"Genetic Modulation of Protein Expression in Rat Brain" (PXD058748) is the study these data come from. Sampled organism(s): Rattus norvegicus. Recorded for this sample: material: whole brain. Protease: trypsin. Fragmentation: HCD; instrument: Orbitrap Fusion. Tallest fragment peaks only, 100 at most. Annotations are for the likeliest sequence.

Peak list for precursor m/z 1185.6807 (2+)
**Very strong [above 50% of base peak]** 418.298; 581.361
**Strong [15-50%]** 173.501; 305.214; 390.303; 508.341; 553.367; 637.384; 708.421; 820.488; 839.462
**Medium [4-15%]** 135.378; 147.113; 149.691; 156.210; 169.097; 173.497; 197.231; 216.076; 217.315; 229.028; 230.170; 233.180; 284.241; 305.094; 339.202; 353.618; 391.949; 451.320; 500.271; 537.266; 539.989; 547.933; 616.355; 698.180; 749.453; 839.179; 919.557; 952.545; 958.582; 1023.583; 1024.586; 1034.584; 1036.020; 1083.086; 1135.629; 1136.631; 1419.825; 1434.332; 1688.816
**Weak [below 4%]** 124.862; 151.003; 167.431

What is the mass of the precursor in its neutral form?
The calculation (m/z − 1.00728) × 2 returns 2369.347 Da.

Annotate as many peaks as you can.
y1 +K[TMTpro] = 451.320, y2 +G = 508.341, y3 +E = 637.384, y4 +A = 708.421, y5 +M = 839.462, y6 +I = 952.545, y7 +A = 1023.583, b1 +[TMTpro]-L = 418.298, b2 +Y = 581.361, b4 +PA = 749.453, b5 +A = 820.488, b6 +V = 919.557, b7 +D = 1034.584, b8 +T = 1135.629, a1 = 390.303, a2 = 553.367, internal-PA = 169.097, internal-PAAV = 339.202, cleaved tag = 305.214, b8 13C = 1136.631

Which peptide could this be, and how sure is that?
[TMTpro]-LYPAAVDTIVAIMAEGK[TMTpro], confident, 99%

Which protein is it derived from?
Malignant T-cell-amplified sequence 1 (Mcts1, Q4G009), residues 124 to 140.

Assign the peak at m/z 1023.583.
Assignment for m/z 1023.583: y7, i.e. the last 7 residues (AIMAEGK), charge 1+.

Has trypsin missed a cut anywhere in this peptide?
There are none.

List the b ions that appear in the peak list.
b1, b2, b4, b5, b6, b7 and b8.